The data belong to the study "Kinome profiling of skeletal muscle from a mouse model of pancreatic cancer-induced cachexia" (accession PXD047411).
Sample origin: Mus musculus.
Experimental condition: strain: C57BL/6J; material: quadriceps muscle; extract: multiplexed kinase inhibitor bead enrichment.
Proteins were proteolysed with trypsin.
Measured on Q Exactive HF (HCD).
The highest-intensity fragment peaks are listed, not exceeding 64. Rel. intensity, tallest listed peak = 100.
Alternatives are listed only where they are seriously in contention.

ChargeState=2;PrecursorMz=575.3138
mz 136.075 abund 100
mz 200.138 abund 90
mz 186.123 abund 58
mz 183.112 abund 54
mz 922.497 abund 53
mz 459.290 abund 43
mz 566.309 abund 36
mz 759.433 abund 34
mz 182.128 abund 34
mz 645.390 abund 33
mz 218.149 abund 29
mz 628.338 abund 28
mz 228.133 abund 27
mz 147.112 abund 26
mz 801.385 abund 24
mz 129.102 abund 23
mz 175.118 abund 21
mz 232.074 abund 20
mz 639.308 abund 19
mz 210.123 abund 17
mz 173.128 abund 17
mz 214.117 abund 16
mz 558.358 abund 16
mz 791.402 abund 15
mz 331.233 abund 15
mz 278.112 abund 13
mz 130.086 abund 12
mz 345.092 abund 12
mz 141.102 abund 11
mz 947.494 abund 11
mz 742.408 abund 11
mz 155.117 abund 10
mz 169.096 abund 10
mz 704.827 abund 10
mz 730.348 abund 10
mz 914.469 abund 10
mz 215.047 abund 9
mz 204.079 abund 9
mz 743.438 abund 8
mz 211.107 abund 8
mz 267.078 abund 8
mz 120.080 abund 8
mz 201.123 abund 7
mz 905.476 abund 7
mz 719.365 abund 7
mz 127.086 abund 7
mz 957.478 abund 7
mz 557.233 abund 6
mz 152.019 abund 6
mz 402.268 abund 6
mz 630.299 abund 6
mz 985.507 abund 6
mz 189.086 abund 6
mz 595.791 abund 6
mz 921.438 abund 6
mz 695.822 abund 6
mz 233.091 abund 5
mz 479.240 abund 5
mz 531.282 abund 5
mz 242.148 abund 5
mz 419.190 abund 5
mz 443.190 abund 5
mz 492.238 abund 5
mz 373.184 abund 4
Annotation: 147.112 y1 | 218.149 y2 | 331.233 y3 | 402.268 y4 | 459.290 y5 | 558.358 y6 | 645.390 y7 | 759.433 y8 | 922.497 y9 | 228.133 b2 | 129.102 y1-H2O | 130.086 y1-NH3 | 201.123 y2-NH3 | 742.408 y8-NH3 | 905.476 y9-NH3 | 210.123 b2-H2O | 211.107 b2-NH3 | 373.184 b3-H2O | 730.348 b7-H2O | 801.385 b8-H2O | 914.469 b9-H2O | 985.507 b10-H2O | 200.138 a2 | 566.309 precursor-H2O++ | 242.148 int. GAL | 278.112 int. YN | 136.075 imm(Y)
Assignment: QVYNSVGALAK (prob. 99%)
PTMs: none
Intensity explained: 58%
Cleavages seen: 9 of 10
Order not fixed by the main ion series: Q1-V2